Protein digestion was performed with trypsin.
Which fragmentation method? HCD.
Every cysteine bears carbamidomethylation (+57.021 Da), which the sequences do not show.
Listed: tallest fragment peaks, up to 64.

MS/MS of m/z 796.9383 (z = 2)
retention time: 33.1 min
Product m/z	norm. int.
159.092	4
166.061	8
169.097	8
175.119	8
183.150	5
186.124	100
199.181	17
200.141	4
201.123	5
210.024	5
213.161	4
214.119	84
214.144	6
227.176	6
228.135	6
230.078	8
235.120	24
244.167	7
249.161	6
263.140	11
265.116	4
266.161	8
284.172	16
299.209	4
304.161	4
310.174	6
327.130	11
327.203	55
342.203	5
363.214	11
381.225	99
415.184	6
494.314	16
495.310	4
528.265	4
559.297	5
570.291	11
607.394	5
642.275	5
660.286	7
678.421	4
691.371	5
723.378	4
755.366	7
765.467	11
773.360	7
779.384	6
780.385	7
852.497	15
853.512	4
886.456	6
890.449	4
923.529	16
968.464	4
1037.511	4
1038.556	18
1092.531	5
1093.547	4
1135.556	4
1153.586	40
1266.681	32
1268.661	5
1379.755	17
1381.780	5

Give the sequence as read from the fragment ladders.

Given a precursor m/z of 796.9383 and a charge of 2+, the neutral mass equals 1591.862 Da.

y series (read from the C-terminus; start 19.018, water plus a proton):
y2 284.172: +265.154 = possibly H + K (order not shown)
y3 381.225: +97.053 = P
y4 494.314: +113.089 = L/I
y5 607.394: +113.080 = L/I
y7 765.467: +158.073 = possibly A + S, or G + T (order not shown)
y8 852.497: +87.030 = S
y9 923.529: +71.032 = A
y10 1038.556: +115.027 = D
y11 1153.586: +115.030 = D
y12 1266.681: +113.095 = L/I
y13 1379.755: +113.074 = L/I
Gap between the last y ion and the whole peptide (MH+): 213.11 = possibly G + R, or N + V (order not shown)

From a start of one proton (1.007), the b ions read from the N-terminal end:
b2 214.119: +213.112 = possibly G + R, or N + V (order not shown)
b3 327.203: +113.084 = L/I

What the steps support is {213.112}LLDDAS{158.073}LLP{265.154}; they leave the rest open. L is written for L/I.

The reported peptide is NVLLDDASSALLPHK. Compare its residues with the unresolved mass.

213.112 Da is NV, whose residues add up to 213.111.
158.073 Da is SA, whose residues add up to 158.069.
265.154 Da is HK, whose residues add up to 265.154.
Total: 1591.857 Da calculated, 1591.862 Da from the precursor.

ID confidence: 0.99
Peak labels: {"186.124": "a_2", "199.181": "internal LL-CO", "213.161": "internal VL", "214.119": "b_2", "227.176": "internal LL", "235.120": "internal PH", "266.161": "y_2-H2O", "284.172": "y_2", "299.209": "a_3", "310.174": "b_3-NH3", "327.203": "b_3", "342.203": "internal LLD", "363.214": "y_3-H2O", "381.225": "y_3", "415.184": "internal LDDA", "494.314": "y_4", "607.394": "y_5", "765.467": "y_7", "852.497": "y_8", "923.529": "y_9", "968.464": "b_10-H2O", "1038.556": "y_10", "1153.586": "y_11", "1266.681": "y_12", "1379.755": "y_13"}